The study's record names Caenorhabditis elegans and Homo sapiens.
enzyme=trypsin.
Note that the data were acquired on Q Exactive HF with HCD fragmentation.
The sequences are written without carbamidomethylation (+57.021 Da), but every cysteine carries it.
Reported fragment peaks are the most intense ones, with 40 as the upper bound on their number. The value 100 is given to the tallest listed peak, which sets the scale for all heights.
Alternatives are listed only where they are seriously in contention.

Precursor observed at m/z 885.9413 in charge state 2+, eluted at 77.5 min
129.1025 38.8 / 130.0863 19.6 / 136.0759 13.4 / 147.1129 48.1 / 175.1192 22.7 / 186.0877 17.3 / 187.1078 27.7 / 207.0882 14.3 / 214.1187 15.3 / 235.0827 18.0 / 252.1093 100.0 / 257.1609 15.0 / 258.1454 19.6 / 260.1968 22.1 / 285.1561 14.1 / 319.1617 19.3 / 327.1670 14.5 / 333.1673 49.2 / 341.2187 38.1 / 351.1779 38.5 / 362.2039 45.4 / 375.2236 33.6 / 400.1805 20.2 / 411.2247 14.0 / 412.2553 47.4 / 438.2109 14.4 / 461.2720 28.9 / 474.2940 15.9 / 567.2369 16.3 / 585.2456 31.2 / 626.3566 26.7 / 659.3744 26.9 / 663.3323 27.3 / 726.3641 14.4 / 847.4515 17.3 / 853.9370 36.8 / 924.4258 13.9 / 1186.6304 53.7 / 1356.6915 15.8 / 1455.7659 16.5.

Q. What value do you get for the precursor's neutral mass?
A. Applying (m/z − 1.00728) × 2 yields 1769.868 Da.

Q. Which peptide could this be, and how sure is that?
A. HNVSM[Oxidation]PIEAISDVSQK
Probability: 99%

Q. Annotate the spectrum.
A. b2 = 252.1093, y11 = 1186.6304, b3-H2O = 333.1673, y1 = 147.1129, y3 = 362.2039, y1-H2O = 129.1025, b3 = 351.1779, prec-CH4SO++ = 853.9370, b5 = 585.2456, y4 = 461.2720, int(VS) = 187.1078, y6 = 663.3323, y2-NH3 = 258.1454, y1-NH3 = 130.0863, b2-NH3 = 235.0827, y8 = 847.4515, y14-CH4SO = 1455.7659, b5-H2O = 567.2369, int(NV) = 214.1187, y2-H2O = 257.1609, b4 = 438.2109, int(PIEA) = 411.2247, b8 = 924.4258

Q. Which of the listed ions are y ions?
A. y1, y3, y4, y6, y8 and y11.

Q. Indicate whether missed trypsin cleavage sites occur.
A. No.

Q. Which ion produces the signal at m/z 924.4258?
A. Ion b8 is the peak at m/z 924.4258: the first 8 residues (HNVSMPIE), charge 1+.